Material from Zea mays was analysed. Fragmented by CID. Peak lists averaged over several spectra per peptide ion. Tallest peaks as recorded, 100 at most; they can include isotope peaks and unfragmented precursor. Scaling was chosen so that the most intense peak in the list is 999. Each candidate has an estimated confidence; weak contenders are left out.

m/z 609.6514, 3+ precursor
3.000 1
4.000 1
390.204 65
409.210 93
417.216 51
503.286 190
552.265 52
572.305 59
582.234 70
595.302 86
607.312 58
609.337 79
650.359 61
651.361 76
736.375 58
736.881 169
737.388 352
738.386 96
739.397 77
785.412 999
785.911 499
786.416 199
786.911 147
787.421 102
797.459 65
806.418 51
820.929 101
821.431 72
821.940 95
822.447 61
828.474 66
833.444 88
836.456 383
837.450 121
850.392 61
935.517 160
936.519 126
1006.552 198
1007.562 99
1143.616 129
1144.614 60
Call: DAAPESIHAVVSFLQSR
Estimated probability: 99%
PTMs: none
Residues whose order the peaks leave open: D1-A2, E5-I7, Q15-R17
Annotation: 390.204 y3 | 409.210 int. SIHA | 503.286 y4 | 572.305 y10++ | 650.359 y5 | 736.881 y13++ | 737.388 y6 | 738.386 y6 M+1 | 739.397 y6 M+2 | 785.412 y14++ | 785.911 y14++ M+1 | 786.416 y14++ M+2 | 786.911 y14++ M+3 | 820.929 y15++ | 821.431 y15++ M+1 | 821.940 y15++ M+2 | 822.447 y15++ M+3 | 836.456 y7 | 837.450 y7 M+1 | 935.517 y8 | 936.519 y8 M+1 | 1006.552 y9 | 1007.562 y9 M+1 | 1143.616 y10 | 1144.614 y10 M+1